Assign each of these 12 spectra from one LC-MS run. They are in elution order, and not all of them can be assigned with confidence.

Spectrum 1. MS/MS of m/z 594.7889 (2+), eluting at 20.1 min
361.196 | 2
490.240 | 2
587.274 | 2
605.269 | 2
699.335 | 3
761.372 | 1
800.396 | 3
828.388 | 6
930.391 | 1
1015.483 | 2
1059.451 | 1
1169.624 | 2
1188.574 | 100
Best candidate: LQGERDEWR
Probability correct: 90%
Runners-up: none
Modified residues: none
Formula: C50H77N17O17
Mass error: -4.3 ppm
Matched intensity: 92%
Peak identities: 361.196: y2; 490.240: y3; 605.269: y4; 761.372: y5; 699.335: b6; 828.388: b7; 930.391: y7-NH3; 1188.574: parent

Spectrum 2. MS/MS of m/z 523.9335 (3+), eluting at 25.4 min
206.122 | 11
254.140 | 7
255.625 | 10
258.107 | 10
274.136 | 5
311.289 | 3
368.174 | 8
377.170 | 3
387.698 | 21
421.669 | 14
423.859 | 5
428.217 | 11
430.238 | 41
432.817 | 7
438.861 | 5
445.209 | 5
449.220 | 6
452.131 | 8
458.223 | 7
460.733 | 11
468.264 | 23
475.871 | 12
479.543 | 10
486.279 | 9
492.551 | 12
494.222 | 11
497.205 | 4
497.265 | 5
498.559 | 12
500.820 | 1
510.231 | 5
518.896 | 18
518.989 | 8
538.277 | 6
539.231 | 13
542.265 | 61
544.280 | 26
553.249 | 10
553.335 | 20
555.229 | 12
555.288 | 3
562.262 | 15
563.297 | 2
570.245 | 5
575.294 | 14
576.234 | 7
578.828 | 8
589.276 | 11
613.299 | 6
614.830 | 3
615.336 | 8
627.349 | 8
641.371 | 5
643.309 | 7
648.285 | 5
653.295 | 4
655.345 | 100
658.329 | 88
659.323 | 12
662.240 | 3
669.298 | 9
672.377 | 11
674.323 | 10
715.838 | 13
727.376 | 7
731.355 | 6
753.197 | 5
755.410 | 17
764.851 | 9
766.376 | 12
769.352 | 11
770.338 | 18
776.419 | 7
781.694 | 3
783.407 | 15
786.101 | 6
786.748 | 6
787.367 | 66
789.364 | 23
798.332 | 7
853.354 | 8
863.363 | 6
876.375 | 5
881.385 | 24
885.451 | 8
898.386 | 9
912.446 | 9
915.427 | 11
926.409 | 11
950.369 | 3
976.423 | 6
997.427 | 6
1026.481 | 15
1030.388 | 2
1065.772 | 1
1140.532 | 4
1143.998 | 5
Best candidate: NRGVDLQENNPASR
Probability correct: 90%
Runners-up: none
Modified residues: none
Formula: C62H104N24O24
Mass error: +8.4 ppm
Matched intensity: 46%
Peak identities: 430.238: y4; 544.280: y5; 658.329: y6; 787.367: y7; 915.427: y8; 458.223: y8++; 542.265: b5; 655.345: b6; 783.407: b7; 912.446: b8; 1026.481: b9; 1140.532: b10; 769.352: y7-H2O; 770.338: y7-NH3; 898.386: y8-NH3; 613.299: y11-NH3++; 766.376: b7-NH3; 562.262: b10-NH3++; 627.349: a6; 755.410: a7; 258.107: internal QE

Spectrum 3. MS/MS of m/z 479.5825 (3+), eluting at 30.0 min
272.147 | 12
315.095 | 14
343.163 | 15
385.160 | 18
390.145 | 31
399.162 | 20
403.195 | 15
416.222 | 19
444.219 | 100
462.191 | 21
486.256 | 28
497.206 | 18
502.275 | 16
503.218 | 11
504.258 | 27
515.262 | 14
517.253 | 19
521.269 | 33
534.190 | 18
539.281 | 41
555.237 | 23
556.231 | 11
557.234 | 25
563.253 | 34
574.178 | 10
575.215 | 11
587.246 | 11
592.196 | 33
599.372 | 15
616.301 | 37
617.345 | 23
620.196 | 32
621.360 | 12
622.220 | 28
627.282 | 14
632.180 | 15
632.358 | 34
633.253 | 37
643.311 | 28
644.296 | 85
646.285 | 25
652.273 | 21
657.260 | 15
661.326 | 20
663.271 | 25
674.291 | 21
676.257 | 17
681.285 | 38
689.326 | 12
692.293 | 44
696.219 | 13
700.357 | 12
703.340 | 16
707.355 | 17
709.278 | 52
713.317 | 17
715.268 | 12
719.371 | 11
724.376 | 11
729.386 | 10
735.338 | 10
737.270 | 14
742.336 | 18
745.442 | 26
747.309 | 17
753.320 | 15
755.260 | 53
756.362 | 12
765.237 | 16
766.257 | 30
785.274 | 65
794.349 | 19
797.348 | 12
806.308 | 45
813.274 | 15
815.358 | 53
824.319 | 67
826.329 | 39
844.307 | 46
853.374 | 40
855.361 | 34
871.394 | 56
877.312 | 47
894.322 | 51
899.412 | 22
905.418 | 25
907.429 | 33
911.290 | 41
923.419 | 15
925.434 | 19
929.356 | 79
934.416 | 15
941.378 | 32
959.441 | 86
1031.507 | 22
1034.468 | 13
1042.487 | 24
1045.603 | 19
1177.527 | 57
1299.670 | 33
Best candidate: HPQAEEIEKDIK
Probability correct: 90%
Runners-up: none
Modified residues: none
Formula: C62H101N17O22
Mass error: -3.5 ppm
Matched intensity: 11%
Peak identities: 632.358: y5; 745.442: y6; 502.275: y8++; 1299.670: y11; 563.253: b5; 692.293: b6; 403.195: b7++; 934.416: b8; 1177.527: b10; 674.291: b6-H2O

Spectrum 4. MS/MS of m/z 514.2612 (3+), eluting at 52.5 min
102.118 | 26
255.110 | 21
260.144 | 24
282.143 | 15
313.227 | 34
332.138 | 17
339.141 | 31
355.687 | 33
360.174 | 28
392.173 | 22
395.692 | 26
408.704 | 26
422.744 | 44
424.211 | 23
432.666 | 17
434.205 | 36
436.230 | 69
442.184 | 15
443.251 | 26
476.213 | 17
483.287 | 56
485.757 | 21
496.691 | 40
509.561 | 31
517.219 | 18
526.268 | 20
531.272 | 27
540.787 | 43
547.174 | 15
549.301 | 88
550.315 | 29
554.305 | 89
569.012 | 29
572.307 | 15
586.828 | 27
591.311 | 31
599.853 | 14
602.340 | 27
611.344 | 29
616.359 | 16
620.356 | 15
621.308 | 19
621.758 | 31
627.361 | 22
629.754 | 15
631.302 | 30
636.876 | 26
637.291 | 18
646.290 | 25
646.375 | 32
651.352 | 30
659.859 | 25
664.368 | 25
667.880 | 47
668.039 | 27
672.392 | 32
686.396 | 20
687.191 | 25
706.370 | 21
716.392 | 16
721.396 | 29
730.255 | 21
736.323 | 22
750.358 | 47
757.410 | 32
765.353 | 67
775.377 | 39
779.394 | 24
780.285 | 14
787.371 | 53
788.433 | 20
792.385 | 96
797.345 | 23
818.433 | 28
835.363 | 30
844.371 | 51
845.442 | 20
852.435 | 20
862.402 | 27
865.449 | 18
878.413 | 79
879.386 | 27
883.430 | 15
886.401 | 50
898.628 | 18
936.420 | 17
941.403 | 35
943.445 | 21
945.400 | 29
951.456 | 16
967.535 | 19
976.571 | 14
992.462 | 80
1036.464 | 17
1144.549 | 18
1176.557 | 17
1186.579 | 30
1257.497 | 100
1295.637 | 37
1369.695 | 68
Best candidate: LDKYAASENIFNR
Probability correct: 90%
Runners-up: none
Modified residues: none
Formula: C68H105N19O22
Mass error: -4.1 ppm
Matched intensity: 18%
Peak identities: 436.230: y3; 549.301: y4; 792.385: y6; 591.311: b5; 878.413: b8; 992.462: b9; 775.377: y6-NH3; 862.402: y7-NH3; 1295.637: y11-NH3

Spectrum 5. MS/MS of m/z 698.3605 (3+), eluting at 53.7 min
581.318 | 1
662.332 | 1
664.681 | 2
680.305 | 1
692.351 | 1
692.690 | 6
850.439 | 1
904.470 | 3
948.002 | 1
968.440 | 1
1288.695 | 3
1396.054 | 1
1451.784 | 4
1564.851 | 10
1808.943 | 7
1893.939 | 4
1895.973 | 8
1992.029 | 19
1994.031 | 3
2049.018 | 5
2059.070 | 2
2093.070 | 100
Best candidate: TPSNELYKPLRAEGTNFR
Probability correct: 90%
Runners-up: none
Modified residues: none
Formula: C92H145N27O29
Mass error: -5.0 ppm
Matched intensity: 81%
Peak identities: 1288.695: y11; 1451.784: y12; 1564.851: y13; 904.470: y15++; 948.002: y16++; 1992.029: y17; 664.681: y17+++; 692.351: parent-H2O+++; 692.690: parent-NH3+++; 2093.070: parent

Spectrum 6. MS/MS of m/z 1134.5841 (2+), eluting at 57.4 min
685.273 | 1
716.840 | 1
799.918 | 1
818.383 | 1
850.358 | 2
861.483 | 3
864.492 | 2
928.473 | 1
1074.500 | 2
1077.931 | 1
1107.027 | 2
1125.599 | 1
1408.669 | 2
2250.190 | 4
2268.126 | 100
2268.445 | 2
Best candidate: EVSTNTAM[Oxidation]IQTSKTEITELR
Probability correct: 60%
Runners-up: none
Peak identities: 861.483: y7; 850.358: b8; 2268.126: parent

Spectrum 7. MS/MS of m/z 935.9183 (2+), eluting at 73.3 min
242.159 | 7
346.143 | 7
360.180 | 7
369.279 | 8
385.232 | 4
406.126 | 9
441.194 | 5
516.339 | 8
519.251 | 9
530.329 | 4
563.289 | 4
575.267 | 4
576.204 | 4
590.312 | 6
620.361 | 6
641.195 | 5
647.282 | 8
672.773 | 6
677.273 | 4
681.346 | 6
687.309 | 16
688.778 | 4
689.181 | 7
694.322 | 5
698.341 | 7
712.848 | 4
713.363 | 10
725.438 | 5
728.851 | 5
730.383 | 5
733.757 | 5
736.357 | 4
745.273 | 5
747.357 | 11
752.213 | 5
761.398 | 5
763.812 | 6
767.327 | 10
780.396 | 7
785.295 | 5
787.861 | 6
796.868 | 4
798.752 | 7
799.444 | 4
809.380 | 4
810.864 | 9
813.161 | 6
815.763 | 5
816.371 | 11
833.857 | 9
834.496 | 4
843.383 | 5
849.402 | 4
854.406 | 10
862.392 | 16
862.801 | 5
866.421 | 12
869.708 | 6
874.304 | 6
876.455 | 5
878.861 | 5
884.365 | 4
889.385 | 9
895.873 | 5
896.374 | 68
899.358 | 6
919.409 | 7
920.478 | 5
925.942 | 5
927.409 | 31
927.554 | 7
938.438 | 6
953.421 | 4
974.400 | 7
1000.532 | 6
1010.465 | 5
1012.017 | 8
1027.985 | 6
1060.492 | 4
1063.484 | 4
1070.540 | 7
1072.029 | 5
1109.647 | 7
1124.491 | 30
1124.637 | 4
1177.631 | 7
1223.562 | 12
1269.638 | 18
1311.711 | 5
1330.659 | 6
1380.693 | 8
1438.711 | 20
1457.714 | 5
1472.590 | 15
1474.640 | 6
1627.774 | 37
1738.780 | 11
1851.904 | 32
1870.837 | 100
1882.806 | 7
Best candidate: IEFEEVDITM[Oxidation]SEEQR
Probability correct: 90%
Runners-up: none
Modified residues: oxidation on M10
Formula: C78H123N19O32S
Mass error: -4.4 ppm
Matched intensity: 30%
Peak identities: 896.374: y7; 1124.491: y9; 519.251: b4; 747.357: b6; 862.392: b7; 1223.562: b10; 1060.492: y9-CH4SO; 927.409: parent-NH3++; 1870.837: parent

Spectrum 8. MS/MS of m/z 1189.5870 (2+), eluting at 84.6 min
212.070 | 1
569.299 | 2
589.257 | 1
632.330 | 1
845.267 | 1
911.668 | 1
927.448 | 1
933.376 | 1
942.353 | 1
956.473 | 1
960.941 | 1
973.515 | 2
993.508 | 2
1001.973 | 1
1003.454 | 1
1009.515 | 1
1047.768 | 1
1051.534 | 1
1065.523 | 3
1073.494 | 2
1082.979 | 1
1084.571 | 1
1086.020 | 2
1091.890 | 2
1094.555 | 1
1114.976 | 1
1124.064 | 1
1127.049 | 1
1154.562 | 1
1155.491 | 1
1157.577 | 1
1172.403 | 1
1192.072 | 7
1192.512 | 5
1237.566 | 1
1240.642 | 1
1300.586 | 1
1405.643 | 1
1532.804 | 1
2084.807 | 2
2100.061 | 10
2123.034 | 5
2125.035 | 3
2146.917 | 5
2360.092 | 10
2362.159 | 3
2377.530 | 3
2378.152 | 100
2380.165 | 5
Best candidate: AGSAM[Oxidation]AIGGGGGSGTLGSGLLLEDSAR
Probability correct: 60%
Runners-up: none
Peak identities: 973.515: y9; 1532.804: y16; 1405.643: b18; 1300.586: b17-H2O; 2378.152: parent

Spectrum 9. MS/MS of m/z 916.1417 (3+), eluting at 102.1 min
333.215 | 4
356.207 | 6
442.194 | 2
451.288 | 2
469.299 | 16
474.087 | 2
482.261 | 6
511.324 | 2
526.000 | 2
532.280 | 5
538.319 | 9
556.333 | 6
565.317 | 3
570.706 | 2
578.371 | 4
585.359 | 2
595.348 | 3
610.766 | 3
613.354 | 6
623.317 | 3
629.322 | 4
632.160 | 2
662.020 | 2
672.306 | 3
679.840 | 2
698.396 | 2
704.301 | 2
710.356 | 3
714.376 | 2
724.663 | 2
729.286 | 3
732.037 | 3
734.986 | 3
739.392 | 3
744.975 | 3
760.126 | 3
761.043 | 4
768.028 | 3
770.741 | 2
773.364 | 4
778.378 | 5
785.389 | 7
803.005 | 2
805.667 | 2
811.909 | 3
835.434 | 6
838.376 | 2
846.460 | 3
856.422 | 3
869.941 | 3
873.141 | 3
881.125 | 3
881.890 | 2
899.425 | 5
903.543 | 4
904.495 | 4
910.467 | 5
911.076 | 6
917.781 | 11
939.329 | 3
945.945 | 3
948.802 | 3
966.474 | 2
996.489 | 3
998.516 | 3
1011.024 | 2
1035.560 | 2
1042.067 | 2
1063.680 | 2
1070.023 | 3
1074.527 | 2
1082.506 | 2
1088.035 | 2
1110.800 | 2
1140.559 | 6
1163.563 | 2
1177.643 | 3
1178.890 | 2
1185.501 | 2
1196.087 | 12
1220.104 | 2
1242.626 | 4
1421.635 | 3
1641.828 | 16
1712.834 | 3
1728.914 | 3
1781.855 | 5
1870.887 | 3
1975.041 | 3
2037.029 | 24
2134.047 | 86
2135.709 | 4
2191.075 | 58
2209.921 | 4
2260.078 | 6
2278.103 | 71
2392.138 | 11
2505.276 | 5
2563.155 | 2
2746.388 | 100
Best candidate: ELLLSGPPEVAAPDTPYLHVDSAAQR
Probability correct: 90%
Runners-up: none
Modified residues: none
Formula: C122H192N32O40
Mass error: +2.2 ppm
Matched intensity: 58%
Peak identities: 532.280: y5; 785.389: y14++; 856.422: y16++; 2134.047: y20; 2191.075: y21; 2278.103: y22; 1196.087: y23++; 835.434: y24+++; 469.299: b4; 556.333: b5; 613.354: b6; 1035.560: b10; 1177.643: b12; 2260.078: y22-H2O; 451.288: b4-H2O; 538.319: b5-H2O; 595.348: b6-H2O; 585.359: a6; 910.467: parent-NH3+++; 2746.388: parent

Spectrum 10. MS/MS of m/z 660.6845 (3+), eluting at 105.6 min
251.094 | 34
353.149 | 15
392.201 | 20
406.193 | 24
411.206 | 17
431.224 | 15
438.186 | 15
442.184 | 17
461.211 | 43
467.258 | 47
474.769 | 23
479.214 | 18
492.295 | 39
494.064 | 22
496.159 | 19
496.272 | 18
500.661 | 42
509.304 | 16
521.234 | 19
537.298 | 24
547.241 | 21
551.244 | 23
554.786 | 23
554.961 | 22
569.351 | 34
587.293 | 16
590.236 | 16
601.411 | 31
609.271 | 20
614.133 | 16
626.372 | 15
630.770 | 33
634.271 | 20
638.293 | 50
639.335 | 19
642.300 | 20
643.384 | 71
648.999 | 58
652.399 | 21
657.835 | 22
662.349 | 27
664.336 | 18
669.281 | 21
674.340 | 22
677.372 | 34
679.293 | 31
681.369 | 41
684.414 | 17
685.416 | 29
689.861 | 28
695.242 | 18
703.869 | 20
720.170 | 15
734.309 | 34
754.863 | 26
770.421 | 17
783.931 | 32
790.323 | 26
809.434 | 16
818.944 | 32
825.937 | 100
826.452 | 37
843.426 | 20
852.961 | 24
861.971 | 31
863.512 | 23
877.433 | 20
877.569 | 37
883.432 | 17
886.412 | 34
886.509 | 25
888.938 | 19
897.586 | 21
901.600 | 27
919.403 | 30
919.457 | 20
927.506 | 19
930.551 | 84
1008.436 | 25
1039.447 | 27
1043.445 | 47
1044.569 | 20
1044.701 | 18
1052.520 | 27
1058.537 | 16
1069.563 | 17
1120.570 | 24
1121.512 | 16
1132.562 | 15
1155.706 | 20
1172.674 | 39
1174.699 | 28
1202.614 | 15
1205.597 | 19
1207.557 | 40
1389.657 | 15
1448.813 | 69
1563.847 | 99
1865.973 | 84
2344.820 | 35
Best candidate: EEASDYLELDTIKNLVK
Probability correct: 90%
Runners-up: none
Modified residues: none
Formula: C87H142N20O32
Mass error: +11.0 ppm
Matched intensity: 18%
Peak identities: 930.551: y8; 1172.674: y10; 643.384: y11++; 1448.813: y12; 1563.847: y13; 825.937: y14++; 695.242: b6; 790.323: b7-H2O

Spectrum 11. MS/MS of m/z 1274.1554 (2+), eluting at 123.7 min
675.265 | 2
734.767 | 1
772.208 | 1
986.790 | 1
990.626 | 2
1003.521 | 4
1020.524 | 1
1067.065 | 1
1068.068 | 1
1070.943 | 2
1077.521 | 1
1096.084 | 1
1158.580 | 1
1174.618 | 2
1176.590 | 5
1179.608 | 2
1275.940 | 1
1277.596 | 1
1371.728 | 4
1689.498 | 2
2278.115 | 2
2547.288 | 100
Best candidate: VTASGPGLSSYGVPASLPVDFAIDAR
Probability correct: 60%
Runners-up: none
Peak identities: 1003.521: y9; 1371.728: y13; 1077.521: b12; 1176.590: b13; 1158.580: b13-H2O

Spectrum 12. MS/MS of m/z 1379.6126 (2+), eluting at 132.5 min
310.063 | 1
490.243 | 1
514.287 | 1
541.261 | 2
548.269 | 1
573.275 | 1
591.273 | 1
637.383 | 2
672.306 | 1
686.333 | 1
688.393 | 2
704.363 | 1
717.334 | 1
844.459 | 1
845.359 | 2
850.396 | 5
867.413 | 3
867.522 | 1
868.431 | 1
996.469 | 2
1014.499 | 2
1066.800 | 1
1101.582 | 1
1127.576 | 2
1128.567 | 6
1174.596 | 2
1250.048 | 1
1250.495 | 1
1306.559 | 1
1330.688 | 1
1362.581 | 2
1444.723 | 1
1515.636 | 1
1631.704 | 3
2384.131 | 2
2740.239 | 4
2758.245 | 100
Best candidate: FIDNTLYFIAEDDENLESDYFGK
Probability correct: 90%
Runners-up: none
Modified residues: none
Formula: C126H176N26O44
Mass error: -8.2 ppm
Matched intensity: 73%
Peak identities: 845.359: y7; 591.273: b5; 704.363: b6; 867.413: b7; 1014.499: b8; 1127.576: b9; 573.275: b5-H2O; 850.396: b7-NH3; 996.469: b8-H2O; 2758.245: parent

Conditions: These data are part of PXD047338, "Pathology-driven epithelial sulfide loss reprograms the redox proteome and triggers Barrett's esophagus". The material is from Homo sapiens. Proteins were digested with trypsin. Acquisition instrument: timsTOF Pro 2.